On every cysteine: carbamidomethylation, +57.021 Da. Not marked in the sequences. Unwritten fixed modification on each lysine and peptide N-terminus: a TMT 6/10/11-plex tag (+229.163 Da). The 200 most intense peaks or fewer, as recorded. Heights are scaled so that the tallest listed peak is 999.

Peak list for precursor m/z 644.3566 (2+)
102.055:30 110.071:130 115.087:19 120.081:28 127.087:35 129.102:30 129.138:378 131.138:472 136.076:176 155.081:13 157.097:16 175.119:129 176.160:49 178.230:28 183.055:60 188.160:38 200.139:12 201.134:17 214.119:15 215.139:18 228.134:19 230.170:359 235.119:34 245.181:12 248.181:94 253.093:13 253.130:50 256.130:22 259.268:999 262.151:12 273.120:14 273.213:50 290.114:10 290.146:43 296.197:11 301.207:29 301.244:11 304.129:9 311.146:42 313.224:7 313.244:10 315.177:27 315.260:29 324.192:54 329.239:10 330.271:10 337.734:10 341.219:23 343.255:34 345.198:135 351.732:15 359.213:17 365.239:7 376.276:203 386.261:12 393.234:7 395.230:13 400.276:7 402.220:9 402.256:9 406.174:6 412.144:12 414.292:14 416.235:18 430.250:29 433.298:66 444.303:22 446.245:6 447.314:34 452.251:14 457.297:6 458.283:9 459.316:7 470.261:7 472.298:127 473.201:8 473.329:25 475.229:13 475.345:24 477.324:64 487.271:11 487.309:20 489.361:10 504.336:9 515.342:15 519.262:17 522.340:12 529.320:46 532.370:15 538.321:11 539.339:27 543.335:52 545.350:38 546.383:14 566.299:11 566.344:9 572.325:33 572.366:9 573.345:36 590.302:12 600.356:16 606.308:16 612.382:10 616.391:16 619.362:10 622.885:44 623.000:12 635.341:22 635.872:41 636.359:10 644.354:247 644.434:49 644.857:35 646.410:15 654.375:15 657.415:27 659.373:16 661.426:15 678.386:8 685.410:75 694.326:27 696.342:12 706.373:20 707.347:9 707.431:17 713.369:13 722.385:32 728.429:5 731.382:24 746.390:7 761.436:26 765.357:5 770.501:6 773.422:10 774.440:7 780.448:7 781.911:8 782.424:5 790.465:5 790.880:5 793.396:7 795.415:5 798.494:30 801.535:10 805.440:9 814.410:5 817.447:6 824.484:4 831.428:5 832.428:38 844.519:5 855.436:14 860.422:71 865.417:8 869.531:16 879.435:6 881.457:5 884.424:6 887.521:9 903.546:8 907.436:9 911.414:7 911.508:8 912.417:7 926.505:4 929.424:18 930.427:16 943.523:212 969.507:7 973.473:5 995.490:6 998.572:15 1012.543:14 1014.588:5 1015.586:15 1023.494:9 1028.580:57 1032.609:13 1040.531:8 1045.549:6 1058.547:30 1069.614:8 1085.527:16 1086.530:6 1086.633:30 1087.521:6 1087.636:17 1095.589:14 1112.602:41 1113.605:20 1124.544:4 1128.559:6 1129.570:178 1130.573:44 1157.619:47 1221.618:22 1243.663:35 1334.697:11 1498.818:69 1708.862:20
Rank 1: N(+0.98)GLGLIAEDR
Match confidence: medium
Precursor neutral mass: 1286.699 Da
Peak identities: 102.055 imm. E, 129.138 reporter ion, 131.138 reporter ion, 175.119 y1, 230.170 tag ion, 273.120 y2-17, 290.146 y2, 345.198 b1, 402.220 b2, 473.201 y4-17, 487.309 a3, 572.325 b4, 657.415 a5, 685.410 b5, 770.501 a6, 773.422 y7, 798.494 b6, 869.531 b7, 943.523 y9, 998.572 b8, 1095.589 b9-18

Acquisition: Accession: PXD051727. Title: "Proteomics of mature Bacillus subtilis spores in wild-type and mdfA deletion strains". The sample was prepared from Bacillus subtilis PY79. Proteolysis was carried out with trypsin. Spectra from Orbitrap Fusion.